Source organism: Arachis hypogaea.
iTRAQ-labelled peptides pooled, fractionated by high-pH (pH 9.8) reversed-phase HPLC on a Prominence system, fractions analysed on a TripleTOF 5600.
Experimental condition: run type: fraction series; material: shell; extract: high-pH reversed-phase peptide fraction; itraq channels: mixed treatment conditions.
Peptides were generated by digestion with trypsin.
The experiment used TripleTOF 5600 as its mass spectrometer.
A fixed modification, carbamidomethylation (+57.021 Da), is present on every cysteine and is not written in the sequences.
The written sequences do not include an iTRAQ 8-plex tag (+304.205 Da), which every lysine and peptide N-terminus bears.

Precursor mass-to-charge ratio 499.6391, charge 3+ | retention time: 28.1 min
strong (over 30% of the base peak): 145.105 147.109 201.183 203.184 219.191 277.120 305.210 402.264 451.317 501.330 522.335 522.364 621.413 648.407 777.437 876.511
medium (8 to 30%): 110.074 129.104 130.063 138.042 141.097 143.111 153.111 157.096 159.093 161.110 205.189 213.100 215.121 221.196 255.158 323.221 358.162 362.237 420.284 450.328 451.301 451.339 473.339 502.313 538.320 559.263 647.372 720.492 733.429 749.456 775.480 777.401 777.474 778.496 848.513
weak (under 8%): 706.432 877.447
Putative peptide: PVFEVVAK, 0.99
Intensity explained: 40%; Backbone bonds with an ion: 7 of 7; Stretches of unproven order: none
Ions assigned: 305.210 -> cleaved tag, 402.264 -> b1+, 451.317 -> y1+, 473.339 -> a2+, 501.330 -> b2+, 522.364 -> y2+, 621.413 -> y3+, 648.407 -> b3+, 720.492 -> y4+, 777.437 -> b4+, 848.513 -> a5+, 876.511 -> b5+